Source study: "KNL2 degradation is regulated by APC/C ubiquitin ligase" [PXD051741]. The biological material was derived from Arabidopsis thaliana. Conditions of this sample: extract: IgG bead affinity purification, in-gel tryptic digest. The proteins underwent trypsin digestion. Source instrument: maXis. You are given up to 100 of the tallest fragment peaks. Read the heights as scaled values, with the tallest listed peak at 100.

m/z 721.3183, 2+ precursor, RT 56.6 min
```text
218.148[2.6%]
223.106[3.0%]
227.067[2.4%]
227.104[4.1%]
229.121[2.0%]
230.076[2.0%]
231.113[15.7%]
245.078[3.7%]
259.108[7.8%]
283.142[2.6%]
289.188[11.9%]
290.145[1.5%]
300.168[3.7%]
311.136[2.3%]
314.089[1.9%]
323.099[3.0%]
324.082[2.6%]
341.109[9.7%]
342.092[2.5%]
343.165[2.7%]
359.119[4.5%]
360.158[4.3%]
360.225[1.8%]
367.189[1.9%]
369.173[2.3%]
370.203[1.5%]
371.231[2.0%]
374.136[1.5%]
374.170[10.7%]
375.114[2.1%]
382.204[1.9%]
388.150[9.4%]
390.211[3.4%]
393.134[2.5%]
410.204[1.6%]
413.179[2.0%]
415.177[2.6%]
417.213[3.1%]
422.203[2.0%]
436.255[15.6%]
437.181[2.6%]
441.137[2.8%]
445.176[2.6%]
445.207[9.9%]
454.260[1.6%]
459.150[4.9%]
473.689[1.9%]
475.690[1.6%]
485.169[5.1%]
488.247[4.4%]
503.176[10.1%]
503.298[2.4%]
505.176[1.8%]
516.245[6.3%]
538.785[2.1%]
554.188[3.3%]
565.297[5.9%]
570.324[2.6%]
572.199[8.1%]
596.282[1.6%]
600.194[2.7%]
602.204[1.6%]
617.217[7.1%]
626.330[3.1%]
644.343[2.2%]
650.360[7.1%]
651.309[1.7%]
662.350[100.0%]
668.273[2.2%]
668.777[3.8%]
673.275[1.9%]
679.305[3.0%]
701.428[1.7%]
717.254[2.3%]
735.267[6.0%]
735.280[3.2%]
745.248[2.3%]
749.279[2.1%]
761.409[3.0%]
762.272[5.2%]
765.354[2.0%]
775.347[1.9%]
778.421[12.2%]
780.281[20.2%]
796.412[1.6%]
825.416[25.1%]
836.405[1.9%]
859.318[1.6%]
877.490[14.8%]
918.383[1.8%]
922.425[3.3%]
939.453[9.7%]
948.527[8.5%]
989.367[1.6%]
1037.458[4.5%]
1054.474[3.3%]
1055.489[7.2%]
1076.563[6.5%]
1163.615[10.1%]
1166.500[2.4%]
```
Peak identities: {"y2 +AK": 218.15, "y3 +A": 289.19, "y4 +F": 436.26, "y5 +E": 565.30, "y6 +P": 662.35, "y7 +Y": 825.42, "y8 +N": 939.45, "y9 +D": 1054.47, "b2 +[Gln->pyro-Glu]-QF": 259.11, "b3 +E": 388.15, "b4 +D": 503.18, "b5 +N": 617.22, "b6 +Y": 780.28, "y6-H2O": 644.34, "y8-NH3": 922.43, "y9-NH3": 1037.46, "y10-NH3": 1166.50, "b4-H2O": 485.17, "b5-NH3": 600.19, "b6-H2O": 762.27, "b7-H2O": 859.32, "a2": 231.11, "a3": 360.16, "int(ED-H2O)": 227.07, "int(PE)": 227.10, "int(DN)": 230.08, "int(ED)": 245.08, "int(EDN-H2O)": 341.11, "int(EDN)": 359.12, "int(PEF)": 374.17, "int(PEFA)": 445.21, "int(PEFAA)": 516.25}
Proposed peptide: [Gln->pyro-Glu]-QFEDNYPEFAAK [almost certain]
Calculated mass: 1440.6198 Da | Mass error: +1.6 ppm | Explained intensity: 60% | Bonds covered: 9 of 11 | Order not shown by the fragments: Q1-F2, A11-K12